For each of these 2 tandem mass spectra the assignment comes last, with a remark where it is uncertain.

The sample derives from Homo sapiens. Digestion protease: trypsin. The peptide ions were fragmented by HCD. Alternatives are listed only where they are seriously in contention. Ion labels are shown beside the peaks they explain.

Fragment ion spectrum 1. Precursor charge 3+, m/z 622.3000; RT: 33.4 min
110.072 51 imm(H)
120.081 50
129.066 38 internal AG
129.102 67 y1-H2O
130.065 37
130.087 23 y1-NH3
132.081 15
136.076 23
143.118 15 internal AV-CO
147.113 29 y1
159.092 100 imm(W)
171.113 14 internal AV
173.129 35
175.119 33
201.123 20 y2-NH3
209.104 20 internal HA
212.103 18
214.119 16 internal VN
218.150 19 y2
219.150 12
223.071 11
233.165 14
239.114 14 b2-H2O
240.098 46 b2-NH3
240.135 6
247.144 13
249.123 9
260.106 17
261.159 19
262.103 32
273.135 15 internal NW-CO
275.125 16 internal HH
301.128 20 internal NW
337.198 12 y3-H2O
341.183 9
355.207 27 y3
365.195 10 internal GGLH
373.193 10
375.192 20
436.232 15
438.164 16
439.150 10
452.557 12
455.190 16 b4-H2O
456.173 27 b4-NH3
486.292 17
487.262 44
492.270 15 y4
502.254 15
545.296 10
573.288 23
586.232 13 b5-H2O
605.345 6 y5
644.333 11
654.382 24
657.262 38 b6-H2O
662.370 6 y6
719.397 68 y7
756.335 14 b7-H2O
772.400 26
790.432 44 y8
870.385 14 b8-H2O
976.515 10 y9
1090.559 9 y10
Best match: QQTDMAVNWAGGLHHAK with an M+1 precursor (confidence 90%)
Elemental formula: C80H122N26O24S
Theoretical neutral mass: 1862.8846 Da

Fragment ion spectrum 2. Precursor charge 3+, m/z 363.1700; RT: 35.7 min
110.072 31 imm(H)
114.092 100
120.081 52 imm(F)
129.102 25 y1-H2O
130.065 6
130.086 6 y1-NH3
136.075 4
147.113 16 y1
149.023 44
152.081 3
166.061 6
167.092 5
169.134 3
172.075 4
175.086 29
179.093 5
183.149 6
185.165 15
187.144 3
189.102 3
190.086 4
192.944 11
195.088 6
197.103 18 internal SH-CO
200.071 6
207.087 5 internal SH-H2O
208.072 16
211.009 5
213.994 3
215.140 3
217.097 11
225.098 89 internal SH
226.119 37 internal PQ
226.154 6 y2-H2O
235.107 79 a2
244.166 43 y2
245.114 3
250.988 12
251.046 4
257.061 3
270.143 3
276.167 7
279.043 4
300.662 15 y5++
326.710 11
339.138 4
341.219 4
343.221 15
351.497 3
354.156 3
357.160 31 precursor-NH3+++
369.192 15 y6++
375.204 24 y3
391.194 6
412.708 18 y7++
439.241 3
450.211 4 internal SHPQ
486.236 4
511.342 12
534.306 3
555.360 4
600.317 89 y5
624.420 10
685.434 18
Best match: DFSHPQMPK with an M+1 precursor (confidence 80%); alternatively none of these (confidence 20%)